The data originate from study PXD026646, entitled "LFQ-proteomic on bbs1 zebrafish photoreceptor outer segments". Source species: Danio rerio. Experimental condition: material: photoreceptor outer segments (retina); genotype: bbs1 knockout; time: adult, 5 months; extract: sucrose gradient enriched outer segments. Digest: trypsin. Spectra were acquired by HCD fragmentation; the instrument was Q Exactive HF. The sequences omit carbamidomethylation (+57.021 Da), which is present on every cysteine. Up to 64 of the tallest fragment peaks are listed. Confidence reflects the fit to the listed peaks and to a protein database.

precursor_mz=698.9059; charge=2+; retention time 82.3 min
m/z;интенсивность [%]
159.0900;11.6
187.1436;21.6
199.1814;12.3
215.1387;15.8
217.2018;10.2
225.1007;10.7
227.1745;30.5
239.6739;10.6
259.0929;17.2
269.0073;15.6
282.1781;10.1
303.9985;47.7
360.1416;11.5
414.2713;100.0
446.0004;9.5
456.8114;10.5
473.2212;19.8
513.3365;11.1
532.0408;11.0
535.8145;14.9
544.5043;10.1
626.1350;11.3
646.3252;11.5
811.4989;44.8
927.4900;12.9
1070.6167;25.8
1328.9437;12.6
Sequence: LTEEILNAVPGIK
Estimated confidence: strong, 90%
Other contenders: none found
Chemical formula: C63H109N15O20
Theoretical neutral mass: 1395.7973 Da
Cleavages seen: 5 of 12
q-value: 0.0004
Protein: alanine transaminase (gpt2, A0A8M1NDP9)
Position in protein: 377-389
Organism: Danio rerio
Measured neutral mass: 1395.797 Da
Residues whose order the peaks leave open: L1-T2, L6-A8, P10-K13
Peak annotations:
187.1436 → a2
199.1814 → int(IL-CO)
215.1387 → b2
227.1745 → int(IL)
259.0929 → int(EE)
414.2713 → y4
473.2212 → b4
513.3365 → y5
811.4989 → y8